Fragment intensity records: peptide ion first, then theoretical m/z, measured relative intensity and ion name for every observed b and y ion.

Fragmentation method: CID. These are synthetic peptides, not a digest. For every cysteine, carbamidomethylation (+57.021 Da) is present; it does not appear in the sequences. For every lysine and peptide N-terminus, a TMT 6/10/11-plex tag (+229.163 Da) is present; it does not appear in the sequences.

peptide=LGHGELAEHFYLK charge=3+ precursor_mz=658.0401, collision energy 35
297.6817 <30> <b4 2+>
343.2543 <30> <b1>
362.2030 <120> <b5 2+>
376.2757 <390> <y1>
400.2757 <30> <b2>
418.7450 <160> <b6 2+>
454.2636 <110> <b7 2+>
468.7789 <200> <y5 2+>
489.3598 <380> <y2>
518.7849 <290> <b8 2+>
533.3002 <40> <y6 2+>
537.3347 <50> <b3>
568.8187 <40> <y7 2+>
587.3143 <1000> <b9 2+>
594.3561 <20> <b4>
625.3608 <290> <y8 2+>
660.8485 <110> <b10 2+>
689.8820 <10> <y9 2+>
718.3928 <40> <y10 2+>
723.3987 <140> <b5>
742.3802 <370> <b11 2+>
786.9222 <20> <y11 2+>
798.9222 <110> <b12 2+>
799.4915 <720> <y4>
815.4330 <70> <y12 2+>
836.4828 <100> <b6>
907.5199 <240> <b7>
936.5505 <110> <y5>
1036.5625 <410> <b8>
1065.5930 <30> <y6>
1173.6213 <10> <b9>

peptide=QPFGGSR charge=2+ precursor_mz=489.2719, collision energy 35
175.1190 <265> <y1>
188.6006 <31> <y4 2+>
262.1510 <61> <y2>
310.6612 <41> <y6 2+>
319.1725 <31> <y3>
358.2288 <796> <b1>
376.1939 <582> <y4>
455.2816 <235> <b2>
523.2623 <71> <y5>
602.3500 <245> <b3>
620.3151 <1000> <y6>
659.3714 <153> <b4>
716.3929 <133> <b5>
803.4249 <224> <b6>

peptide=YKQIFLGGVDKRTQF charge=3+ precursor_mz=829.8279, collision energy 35
375.7494 <30> <b2 2+>
393.2336 <20> <b1>
439.7787 <110> <b3 2+>
454.7794 <1000> <y5 2+>
496.3207 <150> <b4 2+>
512.2928 <30> <y6 2+>
551.2936 <30> <y4>
569.8549 <180> <b5 2+>
590.3378 <30> <y8 2+>
618.8485 <60> <y9 2+>
626.3969 <130> <b6 2+>
654.9077 <130> <b7 2+>
675.3906 <50> <y10 2+>
683.4184 <180> <b8 2+>
732.9526 <110> <b9 2+>
748.9248 <70> <y11 2+>
750.4915 <80> <b2>
790.4661 <350> <b10 2+>
805.4668 <30> <y12 2+>
869.4961 <20> <y13 2+>
878.5500 <50> <b3>
908.5515 <280> <y5>
969.0950 <60> <b11 2+>
991.6341 <60> <b4>
1023.5784 <50> <y6>
1047.1455 <20> <b12 2+>
1048.1250 <90> <y14 2+>
1097.6694 <10> <b13 2+>
1122.6469 <20> <y7>
1138.7025 <60> <b5>
1179.6683 <40> <y8>
1236.6898 <90> <y9>
1251.7865 <60> <b6>
1308.8080 <20> <b7>
1349.7739 <50> <y10>
1365.8295 <20> <b8>
1464.8979 <20> <b9>
1496.8423 <30> <y11>
1579.9248 <380> <b10>
1609.9264 <10> <y12>

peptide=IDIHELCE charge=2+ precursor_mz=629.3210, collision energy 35
308.0911 <430> <y2>
343.2543 <30> <b1>
344.1420 <20> <y5 2+>
354.7157 <220> <b4 2+>
400.6840 <20> <y6 2+>
419.2370 <980> <b5 2+>
421.1751 <150> <y3>
458.2812 <730> <b2>
475.7791 <790> <b6 2+>
550.2177 <120> <y4>
555.7944 <1000> <b7 2+>
571.3653 <290> <b3>
687.2767 <100> <y5>
708.4242 <420> <b4>
800.3607 <340> <y6>
837.4668 <600> <b5>
915.3876 <20> <y7>
950.5508 <750> <b6>
1110.5815 <20> <b7>

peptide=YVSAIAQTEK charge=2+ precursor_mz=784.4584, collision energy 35
376.2757 <380> <y1>
393.2336 <510> <b1>
492.3019 <430> <b2>
505.3183 <190> <y2>
579.3340 <370> <b3>
588.3453 <30> <y9 2+>
606.3660 <400> <y3>
650.3711 <670> <b4>
734.4246 <300> <y4>
763.4551 <720> <b5>
805.4617 <1000> <y5>
834.4922 <410> <b6>
918.5458 <470> <y6>
962.5508 <280> <b7>
989.5829 <290> <y7>
1063.5985 <120> <b8>
1076.6149 <810> <y8>
1175.6833 <540> <y9>
1192.6411 <220> <b9>

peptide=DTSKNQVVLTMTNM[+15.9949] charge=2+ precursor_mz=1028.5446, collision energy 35
345.1971 <100> <b1>
381.1439 <25> <y3>
512.1843 <25> <y4>
613.2320 <50> <y5>
616.3560 <225> <b7 2+>
665.8902 <300> <b8 2+>
722.4322 <425> <b9 2+>
726.3161 <75> <y6>
772.9561 <425> <b10 2+>
825.3845 <50> <y7>
838.4763 <100> <b11 2+>
856.4496 <25> <y13 2+>
889.0001 <550> <b12 2+>
890.5347 <50> <b4>
946.0216 <1000> <b13 2+>
1004.5777 <50> <b5>
1132.6362 <75> <b6>
1231.7047 <200> <b7>
1330.7731 <300> <b8>
1443.8572 <200> <b9>
1544.9048 <75> <b10>
1675.9453 <50> <b11>
1711.8920 <50> <y13>